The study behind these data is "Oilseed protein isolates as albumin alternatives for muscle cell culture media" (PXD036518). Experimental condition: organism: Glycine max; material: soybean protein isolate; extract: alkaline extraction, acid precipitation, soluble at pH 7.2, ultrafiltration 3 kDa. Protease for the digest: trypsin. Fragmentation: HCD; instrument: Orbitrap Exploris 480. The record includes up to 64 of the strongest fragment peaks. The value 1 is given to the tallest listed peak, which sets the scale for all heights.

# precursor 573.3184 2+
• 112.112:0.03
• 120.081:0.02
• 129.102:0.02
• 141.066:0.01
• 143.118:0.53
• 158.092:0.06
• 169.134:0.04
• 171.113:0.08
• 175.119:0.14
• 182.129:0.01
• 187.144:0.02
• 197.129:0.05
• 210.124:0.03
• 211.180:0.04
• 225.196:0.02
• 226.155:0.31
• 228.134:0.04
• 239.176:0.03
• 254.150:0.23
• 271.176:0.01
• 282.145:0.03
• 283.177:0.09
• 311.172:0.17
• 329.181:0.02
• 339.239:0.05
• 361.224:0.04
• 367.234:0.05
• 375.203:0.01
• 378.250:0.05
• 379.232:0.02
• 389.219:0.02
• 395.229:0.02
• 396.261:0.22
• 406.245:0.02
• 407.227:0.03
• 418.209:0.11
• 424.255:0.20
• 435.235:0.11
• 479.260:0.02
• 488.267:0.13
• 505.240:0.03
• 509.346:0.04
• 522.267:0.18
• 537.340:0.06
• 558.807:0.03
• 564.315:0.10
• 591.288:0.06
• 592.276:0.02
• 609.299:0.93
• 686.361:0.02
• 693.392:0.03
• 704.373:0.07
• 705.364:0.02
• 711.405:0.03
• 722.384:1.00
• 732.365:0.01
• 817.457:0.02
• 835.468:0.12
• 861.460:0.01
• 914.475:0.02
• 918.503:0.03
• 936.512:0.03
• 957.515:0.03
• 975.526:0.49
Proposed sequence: GIGT[Dehydrated]IISSPYR, 85%
Measured neutral mass: 1144.622 Da
Residues the ladder does not order: G1-I2, P9-Y10
Matched peaks: 141.066 int(GT[Dehydrated]) | 143.118 a2 | 158.092 y1-NH3 | 169.134 int(T[Dehydrated]I-CO) | 171.113 b2 | 175.119 y1 | 197.129 int(T[Dehydrated]I) | 210.124 b3-H2O | 228.134 b3 | 254.150 int(IGT[Dehydrated]) | 283.177 a4 | 311.172 b4 | 367.234 int(IGT[Dehydrated]I) | 396.261 a5 | 406.245 b5-H2O | 418.209 y3-NH3 | 424.255 b5 | 435.235 y3 | 479.260 y9-H2O²⁺ | 488.267 y9²⁺ | 505.240 y4-NH3 | 509.346 a6 | 522.267 y4 | 537.340 b6 | 564.315 parent-H2O²⁺ | 591.288 y5-H2O | 592.276 y5-NH3 | 609.299 y5 | 693.392 b8-H2O | 704.373 y6-H2O | 705.364 y6-NH3 | 711.405 b8 | 722.384 y6 | 817.457 y7-H2O | 835.468 y7 | 918.503 y8 | 957.515 y9-H2O | 975.526 y9